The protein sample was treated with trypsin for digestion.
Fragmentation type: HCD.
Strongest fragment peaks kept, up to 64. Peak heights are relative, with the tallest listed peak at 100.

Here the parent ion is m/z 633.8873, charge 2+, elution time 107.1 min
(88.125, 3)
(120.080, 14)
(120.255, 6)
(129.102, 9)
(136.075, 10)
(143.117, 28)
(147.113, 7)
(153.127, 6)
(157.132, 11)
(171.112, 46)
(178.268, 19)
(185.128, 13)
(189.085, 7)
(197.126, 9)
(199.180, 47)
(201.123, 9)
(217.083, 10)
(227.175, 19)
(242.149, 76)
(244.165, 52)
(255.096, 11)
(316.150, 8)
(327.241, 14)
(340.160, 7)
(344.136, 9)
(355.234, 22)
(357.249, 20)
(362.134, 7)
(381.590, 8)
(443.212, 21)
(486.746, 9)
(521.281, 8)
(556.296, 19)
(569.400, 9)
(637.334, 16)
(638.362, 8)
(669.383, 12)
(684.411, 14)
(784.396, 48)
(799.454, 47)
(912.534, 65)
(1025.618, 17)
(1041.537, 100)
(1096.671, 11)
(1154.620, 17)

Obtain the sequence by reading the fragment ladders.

Precursor: m/z 633.8873; charge: 2+; neutral mass: 1265.760 Da.

Beginning at water plus a proton (19.018), read the y ions from the C-terminus:
y1 147.113: +128.095 = K
y2 244.165: +97.052 = P
y3 357.249: +113.084 = L/I
y5 569.400: +212.151 = a gap (could be L/I + V, in either order)
y7 799.454: +230.054 = possibly D + D
y8 912.534: +113.080 = L/I
y9 1025.618: +113.084 = L/I
y10 1096.671: +71.053 = A
From: last y ion; to: whole peptide (MH+); difference: 170.10 = a gap (could be A + V, or G + L/I, in either order)

Stepping through the b ions from the N-terminus, beginning from a proton (1.007):
b2 171.112: +170.105 = a gap (could be A + V, or G + L/I, in either order)
b3 242.149: +71.037 = A
b4 355.234: +113.085 = L/I

Combined: [170.105]ALL[230.054][212.151]LPK. These steps give only the mass of each gap. Leu and Ile weigh the same, so both are written L.

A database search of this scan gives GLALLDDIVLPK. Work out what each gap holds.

The gap of 170.105 is GL, calculated 170.106.
The gap of 230.054 is DD, calculated 230.054.
The gap of 212.151 is IV, calculated 212.152.
Peptide mass: 1265.759 Da (calculated).

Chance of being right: 99%
Labelled peaks:
y1-H2O	129.102
a2	143.117
y1	147.113
internal-LA-CO	157.132
b2	171.112
internal-LA	185.128
internal-LL-CO	199.180
internal-LL	227.175
b3	242.149
y2	244.165
b4	355.234
y3	357.249
internal-DDIV	443.212
y5	569.400
y7	799.454
y8	912.534
y9	1025.618
y10	1096.671